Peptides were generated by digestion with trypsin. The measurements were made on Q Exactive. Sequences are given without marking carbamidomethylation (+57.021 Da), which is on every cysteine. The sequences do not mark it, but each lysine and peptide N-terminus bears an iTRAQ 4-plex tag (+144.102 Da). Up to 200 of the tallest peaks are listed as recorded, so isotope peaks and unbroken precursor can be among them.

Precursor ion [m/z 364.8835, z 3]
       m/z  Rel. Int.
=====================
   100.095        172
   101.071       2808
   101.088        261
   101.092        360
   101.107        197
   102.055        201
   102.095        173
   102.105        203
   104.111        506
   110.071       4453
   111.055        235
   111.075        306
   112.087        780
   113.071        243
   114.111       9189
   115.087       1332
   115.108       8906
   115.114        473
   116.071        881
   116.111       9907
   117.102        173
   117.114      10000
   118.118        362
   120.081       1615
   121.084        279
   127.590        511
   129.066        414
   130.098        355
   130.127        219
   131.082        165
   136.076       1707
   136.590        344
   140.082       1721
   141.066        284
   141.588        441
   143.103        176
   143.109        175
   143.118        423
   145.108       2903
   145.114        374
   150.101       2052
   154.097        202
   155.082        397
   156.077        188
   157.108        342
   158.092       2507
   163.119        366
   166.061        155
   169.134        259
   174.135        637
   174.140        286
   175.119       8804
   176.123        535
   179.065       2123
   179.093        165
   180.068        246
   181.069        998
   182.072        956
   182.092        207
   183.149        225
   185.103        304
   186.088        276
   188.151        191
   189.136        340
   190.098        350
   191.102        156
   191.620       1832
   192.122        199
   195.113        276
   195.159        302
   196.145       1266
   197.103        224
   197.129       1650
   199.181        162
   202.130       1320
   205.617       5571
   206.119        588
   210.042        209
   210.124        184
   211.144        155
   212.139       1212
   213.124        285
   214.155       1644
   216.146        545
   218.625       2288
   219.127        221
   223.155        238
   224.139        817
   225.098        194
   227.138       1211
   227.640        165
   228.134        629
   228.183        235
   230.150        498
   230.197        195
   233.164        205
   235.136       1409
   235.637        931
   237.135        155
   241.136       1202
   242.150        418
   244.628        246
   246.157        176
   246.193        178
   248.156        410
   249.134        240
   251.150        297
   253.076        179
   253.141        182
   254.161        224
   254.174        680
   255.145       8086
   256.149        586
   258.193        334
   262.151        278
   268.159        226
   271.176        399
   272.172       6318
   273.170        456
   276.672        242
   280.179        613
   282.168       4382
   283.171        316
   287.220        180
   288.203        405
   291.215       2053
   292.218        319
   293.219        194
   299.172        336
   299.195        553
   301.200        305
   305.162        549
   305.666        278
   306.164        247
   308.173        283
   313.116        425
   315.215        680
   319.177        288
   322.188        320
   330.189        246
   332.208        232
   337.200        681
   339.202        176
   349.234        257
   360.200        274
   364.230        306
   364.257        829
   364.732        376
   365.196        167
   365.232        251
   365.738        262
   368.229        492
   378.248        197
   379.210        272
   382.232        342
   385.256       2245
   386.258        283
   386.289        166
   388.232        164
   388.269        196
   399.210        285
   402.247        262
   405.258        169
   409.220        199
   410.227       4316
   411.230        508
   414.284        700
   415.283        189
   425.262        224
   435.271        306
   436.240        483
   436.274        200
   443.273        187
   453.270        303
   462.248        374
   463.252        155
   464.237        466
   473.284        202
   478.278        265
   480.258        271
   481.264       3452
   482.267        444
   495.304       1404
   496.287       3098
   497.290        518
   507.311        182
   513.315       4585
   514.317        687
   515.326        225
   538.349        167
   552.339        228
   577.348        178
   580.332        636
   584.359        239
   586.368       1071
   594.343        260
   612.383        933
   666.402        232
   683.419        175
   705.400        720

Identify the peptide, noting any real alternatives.
- HQAVQLPR (0.99)

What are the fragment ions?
{"117.11": "reporter ion", "116.11": "reporter ion", "114.11": "reporter ion", "115.11": "reporter ion", "175.12": "y1", "255.15": "y2-17", "272.17": "y2", "205.62": "b2(2+)", "513.32": "y4", "110.07": "immonium H", "282.17": "b1", "410.23": "b2", "481.26": "b3", "496.29": "y4-17", "145.11": "cleaved tag", "101.07": "immonium Q", "158.09": "y1-17", "385.26": "y3", "214.16": "internal QL-28", "495.30": "y4-18", "241.14": "b3(2+)", "612.38": "y5", "112.09": "immonium R-17", "514.32": "y4 13C", "254.17": "a1", "580.33": "b4", "228.13": "internal VQ", "206.12": "b2(2+) 13C", "256.15": "y2-17 13C", "176.12": "y1 13C", "497.29": "y4-17 13C", "411.23": "b2 13C", "368.23": "y3-17", "115.11": "reporter ion", "464.24": "b3-17", "482.27": "b3 13C", "141.59": "b1(2+)", "242.15": "internal QL", "118.12": "reporter ion 13C", "136.59": "y2(2+)", "382.23": "a2", "157.11": "y1-18", "299.17": "internal QAV", "283.17": "b1 13C", "111.08": "immonium H 13C", "453.27": "a3", "386.26": "y3 13C", "552.34": "a4", "183.15": "internal LP-28", "197.10": "b2-17(2+)", "254.16": "y2-18", "339.20": "internal QLP", "683.42": "y6", "117.10": "reporter ion", "211.14": "internal LP"}

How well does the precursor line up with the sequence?
Since the calculated m/z is 364.8847, the error works out to -3.2 ppm.

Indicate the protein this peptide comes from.
Polypyrimidine tract-binding protein 3 (Ptbp3, Q8BHD7), residues 403 to 410.